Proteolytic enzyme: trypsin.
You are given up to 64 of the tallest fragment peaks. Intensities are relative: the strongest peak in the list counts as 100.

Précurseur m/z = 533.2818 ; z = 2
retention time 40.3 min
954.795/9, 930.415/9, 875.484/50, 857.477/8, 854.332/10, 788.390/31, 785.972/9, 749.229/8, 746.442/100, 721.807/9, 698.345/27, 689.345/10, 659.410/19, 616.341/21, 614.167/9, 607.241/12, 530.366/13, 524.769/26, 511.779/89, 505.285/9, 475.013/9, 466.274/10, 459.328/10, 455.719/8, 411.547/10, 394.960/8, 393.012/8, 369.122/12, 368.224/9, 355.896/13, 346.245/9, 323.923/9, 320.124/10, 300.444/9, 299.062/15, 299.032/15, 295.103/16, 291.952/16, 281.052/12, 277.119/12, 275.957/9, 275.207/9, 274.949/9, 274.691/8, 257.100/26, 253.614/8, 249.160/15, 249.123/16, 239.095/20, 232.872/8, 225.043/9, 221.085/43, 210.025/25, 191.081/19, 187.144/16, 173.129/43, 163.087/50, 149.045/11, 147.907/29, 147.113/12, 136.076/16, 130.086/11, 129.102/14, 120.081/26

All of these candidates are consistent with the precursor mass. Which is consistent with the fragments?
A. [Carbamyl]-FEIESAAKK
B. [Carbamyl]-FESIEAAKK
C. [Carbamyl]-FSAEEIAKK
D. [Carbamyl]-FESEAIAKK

Chosen: D ([Carbamyl]-FESEAIAKK). b and y ions matched: 7 for A, 8 for B, 7 for C and 11 for D.

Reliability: very likely
Marked peaks: 120.081 imm(F); 129.102 y1-18; 130.086 y1-17; 147.113 y1; 163.087 a1; 191.081 b1; 275.207 y2; 320.124 b2; 346.245 y3; 459.328 y4; 524.769 parent-17^2; 530.366 y5; 607.241 b5; 659.410 y6; 746.442 y7; 857.477 y8-18; 875.484 y8